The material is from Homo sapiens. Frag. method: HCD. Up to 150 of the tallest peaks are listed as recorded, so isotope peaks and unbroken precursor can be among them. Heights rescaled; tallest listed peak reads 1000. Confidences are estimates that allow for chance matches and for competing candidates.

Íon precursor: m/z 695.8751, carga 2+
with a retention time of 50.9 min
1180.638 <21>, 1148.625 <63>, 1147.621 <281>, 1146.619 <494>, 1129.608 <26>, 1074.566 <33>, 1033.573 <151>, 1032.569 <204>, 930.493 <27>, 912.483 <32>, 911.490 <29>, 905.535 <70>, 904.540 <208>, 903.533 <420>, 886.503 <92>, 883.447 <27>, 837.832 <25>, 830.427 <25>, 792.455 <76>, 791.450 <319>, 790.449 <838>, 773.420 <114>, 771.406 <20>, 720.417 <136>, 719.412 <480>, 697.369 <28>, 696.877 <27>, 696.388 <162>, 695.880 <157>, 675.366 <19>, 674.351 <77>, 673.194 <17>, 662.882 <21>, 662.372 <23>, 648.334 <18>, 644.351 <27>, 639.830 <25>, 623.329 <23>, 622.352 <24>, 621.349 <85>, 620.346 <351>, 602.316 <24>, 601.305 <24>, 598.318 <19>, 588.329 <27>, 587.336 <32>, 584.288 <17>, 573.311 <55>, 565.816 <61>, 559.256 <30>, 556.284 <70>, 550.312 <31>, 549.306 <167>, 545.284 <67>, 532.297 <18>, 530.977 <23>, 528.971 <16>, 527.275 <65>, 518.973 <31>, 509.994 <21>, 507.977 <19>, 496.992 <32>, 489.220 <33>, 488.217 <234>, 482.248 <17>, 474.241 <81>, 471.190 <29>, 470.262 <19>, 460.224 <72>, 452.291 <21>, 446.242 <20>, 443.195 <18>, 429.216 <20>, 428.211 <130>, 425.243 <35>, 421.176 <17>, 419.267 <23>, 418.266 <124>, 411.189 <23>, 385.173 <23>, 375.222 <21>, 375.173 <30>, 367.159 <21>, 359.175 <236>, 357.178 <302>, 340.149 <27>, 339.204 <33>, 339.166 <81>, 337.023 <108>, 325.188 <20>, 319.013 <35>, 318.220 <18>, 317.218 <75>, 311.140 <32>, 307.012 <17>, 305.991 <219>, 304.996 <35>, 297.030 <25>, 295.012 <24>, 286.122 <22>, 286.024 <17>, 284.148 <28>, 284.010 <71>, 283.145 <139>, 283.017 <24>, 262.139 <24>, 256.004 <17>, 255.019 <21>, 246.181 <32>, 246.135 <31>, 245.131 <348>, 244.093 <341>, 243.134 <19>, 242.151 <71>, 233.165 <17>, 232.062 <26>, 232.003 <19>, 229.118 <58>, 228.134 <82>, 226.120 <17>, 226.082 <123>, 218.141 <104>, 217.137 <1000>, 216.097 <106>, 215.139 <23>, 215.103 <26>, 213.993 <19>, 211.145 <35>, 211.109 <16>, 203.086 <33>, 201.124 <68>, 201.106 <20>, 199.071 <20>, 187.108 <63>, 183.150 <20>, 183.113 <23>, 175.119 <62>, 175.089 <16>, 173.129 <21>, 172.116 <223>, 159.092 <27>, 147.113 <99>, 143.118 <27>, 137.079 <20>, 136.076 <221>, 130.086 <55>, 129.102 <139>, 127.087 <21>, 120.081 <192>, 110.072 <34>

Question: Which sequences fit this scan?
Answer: MINELAVAMTAVK (0.99)

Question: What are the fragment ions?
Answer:
y1-H2O 129.102
y1-NH3 130.086
y1 147.113
internal AM-CO 175.089
internal AM 203.086
internal EL-CO 215.139
internal NE-CO 216.097
a2 217.137
a2 iso1 218.141
internal NE-H2O 226.082
internal IN 228.134
internal AVA 242.151
internal EL 243.134
internal NE 244.093
b2 245.131
b2 iso1 246.135
y2 246.181
y3 317.218
y3 iso1 318.220
internal INE-H2O 339.166
internal INE 357.178
b3 359.175
internal AMTA 375.173
y4 418.266
y4 iso1 419.267
internal NELA 428.211
internal NELA iso1 429.216
a4 460.224
internal INEL 470.262
b4-NH3 471.190
b4 488.217
b4 iso1 489.220
y5 549.306
y5 iso1 550.312
a5 573.311
b5 601.305
y6 620.346
y6 iso1 621.349
y6 iso2 622.352
precursor^2 695.880
precursor^2 iso1 696.388
y7 719.412
y7 iso1 720.417
b7 771.406
y8-NH3 773.420
y8 790.449
y8 iso1 791.450
y8 iso2 792.455
y9-NH3 886.503
y9 903.533
y9 iso1 904.540
y10 1032.569
y10 iso1 1033.573
y11 1146.619
y11 iso1 1147.621
y11 iso2 1148.625

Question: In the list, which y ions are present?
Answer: y1, y2, y3, y4, y5, y6, y7, y8, y9, y10 and y11.

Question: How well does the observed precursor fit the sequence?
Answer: The expected m/z is 695.8753, making the error -0.2 ppm.